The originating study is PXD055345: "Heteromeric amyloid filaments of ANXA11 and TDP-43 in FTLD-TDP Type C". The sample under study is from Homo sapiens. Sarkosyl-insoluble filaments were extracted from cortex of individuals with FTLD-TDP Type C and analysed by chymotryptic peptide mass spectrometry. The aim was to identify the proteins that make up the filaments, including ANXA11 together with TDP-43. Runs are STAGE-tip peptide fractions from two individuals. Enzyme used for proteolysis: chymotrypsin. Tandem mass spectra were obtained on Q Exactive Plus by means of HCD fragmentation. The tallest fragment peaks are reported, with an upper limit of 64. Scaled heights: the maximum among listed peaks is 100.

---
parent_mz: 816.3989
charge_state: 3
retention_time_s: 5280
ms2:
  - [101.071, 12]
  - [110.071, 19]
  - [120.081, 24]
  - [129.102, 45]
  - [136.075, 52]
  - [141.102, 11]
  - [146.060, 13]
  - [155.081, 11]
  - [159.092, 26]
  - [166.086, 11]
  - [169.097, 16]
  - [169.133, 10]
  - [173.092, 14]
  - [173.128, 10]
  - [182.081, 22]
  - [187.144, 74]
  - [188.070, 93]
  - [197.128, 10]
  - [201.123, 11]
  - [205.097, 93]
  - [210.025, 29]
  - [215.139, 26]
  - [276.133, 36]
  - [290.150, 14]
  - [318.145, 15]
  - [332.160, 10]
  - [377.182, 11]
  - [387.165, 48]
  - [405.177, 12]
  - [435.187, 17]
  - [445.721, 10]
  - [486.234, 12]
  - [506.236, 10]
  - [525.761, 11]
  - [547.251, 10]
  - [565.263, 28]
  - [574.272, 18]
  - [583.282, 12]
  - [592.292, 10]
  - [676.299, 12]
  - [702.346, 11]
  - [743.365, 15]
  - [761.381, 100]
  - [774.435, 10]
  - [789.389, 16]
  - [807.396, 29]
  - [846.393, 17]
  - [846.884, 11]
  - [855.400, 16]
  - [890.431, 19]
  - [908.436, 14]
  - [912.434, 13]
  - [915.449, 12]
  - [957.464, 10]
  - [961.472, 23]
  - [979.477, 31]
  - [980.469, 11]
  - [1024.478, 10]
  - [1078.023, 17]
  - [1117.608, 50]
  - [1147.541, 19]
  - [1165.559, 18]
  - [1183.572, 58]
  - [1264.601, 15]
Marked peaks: y1+ +W = 205.097, y2+ +A = 276.133, y3+ +T = 377.182, y11+ = 1183.572, y11++ = 592.292, b5+ = 565.263, b7+ +PV = 761.381, b9+ +PG = 915.449, b11+ +YS = 1165.559, b11++ = 583.282, b12+ +V = 1264.601, b19++ = 979.477, b5-H2O+ = 547.251, b7-H2O+ = 743.365, b11-H2O+ = 1147.541, b11-H2O++ = 574.272, b21-NH3++ = 1078.023, int PA-CO = 141.102, int PG = 155.081, int PA = 169.097, int PV-CO = 169.133, int TA = 173.092, int TI-CO = 187.144, int PV = 197.128, int TI = 215.139, int PGY = 318.145, int PGYS = 405.177, int PAAEH = 506.236, imm. H = 110.071, imm. Y = 136.075, imm. W = 159.092
Assignment: YGTKDPVPGYSVPAAEHSTITAW (confidence 90%)
Modified residues: none
Molecular formula: C112H163N27O35
Cleavages seen: 9 of 22
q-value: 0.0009
From protein: Nicotinamide phosphoribosyltransferase (NAMPT, P43490)